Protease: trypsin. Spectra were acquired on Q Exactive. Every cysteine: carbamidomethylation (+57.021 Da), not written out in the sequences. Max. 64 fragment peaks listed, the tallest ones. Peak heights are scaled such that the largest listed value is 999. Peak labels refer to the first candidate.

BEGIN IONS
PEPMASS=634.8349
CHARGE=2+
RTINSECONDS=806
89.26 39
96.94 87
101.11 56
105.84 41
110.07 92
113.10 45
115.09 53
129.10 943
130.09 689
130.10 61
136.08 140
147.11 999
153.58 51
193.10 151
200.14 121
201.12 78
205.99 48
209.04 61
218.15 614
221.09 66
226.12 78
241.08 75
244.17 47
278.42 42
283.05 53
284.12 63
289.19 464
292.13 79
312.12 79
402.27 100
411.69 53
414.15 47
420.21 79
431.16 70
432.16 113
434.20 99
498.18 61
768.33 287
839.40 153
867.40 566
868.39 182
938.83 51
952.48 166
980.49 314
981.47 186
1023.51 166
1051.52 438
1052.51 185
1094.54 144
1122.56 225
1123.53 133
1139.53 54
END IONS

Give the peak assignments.
147.11 -> y1 +K; 218.15 -> y2 +A; 289.19 -> y3 +A; 402.27 -> y4 +I; 241.08 -> b2 +[Gln->pyro-Glu]-QE; 312.12 -> b3 +A; 498.18 -> b5 +AD; 768.33 -> b7 +RN; 867.40 -> b8 +V; 434.20 -> b8^2; 980.49 -> b9 +I; 1051.52 -> b10 +A; 1122.56 -> b11 +A; 129.10 -> y1-H2O; 130.09 -> y1-NH3; 200.14 -> y2-H2O; 201.12 -> y2-NH3; 284.12 -> a3; 101.11 -> imm. K

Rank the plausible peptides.
[Gln->pyro-Glu]-QEAADRNVIAAK
Conf.: almost certain